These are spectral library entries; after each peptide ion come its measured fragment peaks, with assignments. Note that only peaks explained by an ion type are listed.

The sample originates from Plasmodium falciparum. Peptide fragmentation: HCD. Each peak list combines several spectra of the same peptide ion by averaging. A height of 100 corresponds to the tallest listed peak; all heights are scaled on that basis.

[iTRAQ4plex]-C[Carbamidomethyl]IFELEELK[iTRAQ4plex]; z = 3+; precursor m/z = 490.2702
```text
[102.055] 28.6 Imm-E;
[145.108] 10.9 whole tag;
[215.140] 7.5 int. EL-CO;
[241.083] 5.3 int. EE-H2O;
[243.135] 5.4 int. EL;
[259.094] 3.9 int. EE;
[277.147] 7.0 a1;
[291.216] 100.0 y1;
[305.142] 33.9 b1;
[390.231] 6.7 a2;
[404.301] 45.7 y2;
[418.227] 33.8 b2;
[515.334] 16.7 y3-H2O;
[533.345] 19.8 y3;
[537.301] 8.4 a3;
[565.296] 24.9 b3;
[644.378] 9.9 y4-H2O;
[662.389] 12.1 y4;
[666.345] 6.9 a4;
[694.339] 45.0 b4;
[807.425] 7.4 b5
```
Confidence: 0.99

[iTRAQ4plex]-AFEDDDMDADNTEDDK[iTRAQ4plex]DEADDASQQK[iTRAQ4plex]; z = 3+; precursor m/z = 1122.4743
```text
[145.108] 57.1 whole tag;
[188.150] 34.7 a1;
[216.145] 47.9 b1;
[291.214] 100.0 y1;
[335.219] 8.7 a2;
[363.214] 20.8 b2;
[388.230] 14.4 int. DK[iTRAQ4plex];
[401.263] 14.1 y2-H2O;
[402.246] 28.8 y2-NH3;
[419.273] 25.6 y2;
[464.262] 12.4 a3;
[492.257] 45.4 b3;
[503.257] 8.6 int. DDK[iTRAQ4plex];
[530.304] 16.1 y3-NH3;
[547.332] 9.6 y3;
[607.284] 67.4 b4;
[634.364] 25.7 y4;
[705.402] 52.8 y5;
[722.311] 45.6 b5;
[761.882] 44.6 y11++;
[819.399] 28.5 y12++;
[820.430] 37.9 y6;
[837.338] 63.6 b6;
[876.911] 10.5 y13++;
[935.457] 13.6 y7;
[968.378] 10.7 b7;
[1006.492] 15.3 y8;
[1040.466] 8.2 y16-NH3++;
[1048.977] 18.6 y16++;
[1083.404] 30.7 b8;
[1135.534] 16.7 y9;
[1250.562] 12.5 y10;
[1269.467] 11.6 b10
```
Confidence: 0.99

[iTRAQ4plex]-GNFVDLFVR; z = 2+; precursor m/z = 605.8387
```text
[145.108] 15.2 whole tag;
[316.173] 13.4 b2;
[435.247] 36.2 a3;
[463.242] 24.3 b3;
[534.341] 100.0 y4;
[562.310] 15.7 b4;
[597.328] 12.1 precursor-NH3++;
[649.367] 26.2 y5;
[677.338] 72.0 b5;
[748.436] 17.8 y6;
[790.422] 16.6 b6;
[895.503] 13.5 y7
```
Confidence: 0.99

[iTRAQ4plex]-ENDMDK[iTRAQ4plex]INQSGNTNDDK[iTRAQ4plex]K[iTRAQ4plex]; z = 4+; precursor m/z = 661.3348
```text
[145.109] 16.4 whole tag;
[282.210] 100.0 y2++;
[291.215] 56.6 y1;
[339.723] 36.7 y3++;
[503.222] 74.2 b3;
[511.246] 39.4 b6++;
[563.412] 30.9 y2;
[567.789] 23.3 b7++;
[624.811] 28.4 b8++;
[632.017] 79.4 y13+++;
[656.831] 37.4 precursor-H2O++++;
[657.080] 96.1 precursor-NH3++++;
[657.330] 75.3 precursor-NH3++++ 13C;
[714.039] 31.0 y15+++;
[749.289] 48.4 b5;
[817.888] 9.7 b12++;
[982.946] 14.2 b15++;
[1040.457] 11.6 b16++
```
Confidence: 0.99